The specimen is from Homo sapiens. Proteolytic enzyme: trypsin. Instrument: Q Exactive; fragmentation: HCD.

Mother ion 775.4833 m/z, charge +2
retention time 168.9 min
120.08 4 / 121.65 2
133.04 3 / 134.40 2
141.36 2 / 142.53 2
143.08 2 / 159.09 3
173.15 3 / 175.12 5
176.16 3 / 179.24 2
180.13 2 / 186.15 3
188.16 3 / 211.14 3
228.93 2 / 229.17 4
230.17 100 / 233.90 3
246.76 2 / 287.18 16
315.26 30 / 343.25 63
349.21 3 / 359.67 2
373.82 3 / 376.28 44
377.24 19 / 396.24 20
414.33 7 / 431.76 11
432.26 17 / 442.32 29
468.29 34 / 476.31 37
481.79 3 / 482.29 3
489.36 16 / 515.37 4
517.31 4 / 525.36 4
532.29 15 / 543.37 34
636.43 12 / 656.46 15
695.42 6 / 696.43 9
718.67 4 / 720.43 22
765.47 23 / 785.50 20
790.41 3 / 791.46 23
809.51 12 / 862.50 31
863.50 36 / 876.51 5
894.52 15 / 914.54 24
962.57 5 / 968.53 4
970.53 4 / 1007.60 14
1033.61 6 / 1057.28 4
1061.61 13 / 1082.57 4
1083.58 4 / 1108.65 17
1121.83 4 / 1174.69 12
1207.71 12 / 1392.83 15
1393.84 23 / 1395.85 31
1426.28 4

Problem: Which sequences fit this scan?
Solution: (tmt)-LVTLEEFLK(tmt) (99%)

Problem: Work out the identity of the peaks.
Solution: 230.17 intact tag, 343.25 b1, 376.28 y1, 543.37 b3, 315.26 a1, 442.32 b2, 914.54 b6, 765.47 y4, 785.50 b5, 1108.65 y7, 489.36 y2, 656.46 b4, 894.52 y5, 1007.60 y6, 1061.61 b7, 1207.71 y8, 636.43 y3, 1174.69 b8, 414.33 a2, 1033.61 a7, 876.51 y5-H2O, 525.36 b3-H2O, 120.08 imm(F), 515.37 a3
Probably mixed in: (tmt)-FVPFAAVAAANC(cam)INIPLM(ox)R [z=3] - 175.12 y1, 476.31 b2, 532.29 y4, 720.43 b4, 791.46 b5, 862.50 b6